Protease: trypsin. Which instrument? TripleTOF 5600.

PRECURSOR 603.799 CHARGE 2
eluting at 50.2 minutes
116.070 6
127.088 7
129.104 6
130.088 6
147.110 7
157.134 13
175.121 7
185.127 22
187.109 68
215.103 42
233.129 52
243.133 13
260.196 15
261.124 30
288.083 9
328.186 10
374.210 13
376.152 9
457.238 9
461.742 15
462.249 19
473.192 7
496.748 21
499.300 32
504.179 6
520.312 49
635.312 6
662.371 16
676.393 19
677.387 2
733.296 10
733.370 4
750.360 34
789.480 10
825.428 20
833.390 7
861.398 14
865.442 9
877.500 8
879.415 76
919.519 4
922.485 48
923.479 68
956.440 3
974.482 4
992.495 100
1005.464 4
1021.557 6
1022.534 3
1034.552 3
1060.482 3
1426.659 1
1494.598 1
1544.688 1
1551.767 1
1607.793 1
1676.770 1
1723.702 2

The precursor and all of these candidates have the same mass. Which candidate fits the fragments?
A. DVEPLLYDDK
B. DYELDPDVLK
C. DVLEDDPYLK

Answer: C (DVLEDDPYLK). How many b and y ions match? 5 for A, 4 for B and 11 for C.

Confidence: 99%
Fragment matches: [(147.110, "y1"), (260.196, "y2"), (520.312, "y4"), (750.360, "y6"), (879.415, "y7"), (992.495, "y8"), (496.748, "y8^2"), (215.103, "b2"), (328.186, "b3"), (457.238, "b4"), (1060.482, "b9"), (130.088, "y1-NH3"), (861.398, "y7-H2O"), (974.482, "y8-H2O"), (187.109, "a2"), (233.129, "int(PY-CO)"), (243.133, "int(LE)"), (261.124, "int(PY)"), (376.152, "int(DPY)")]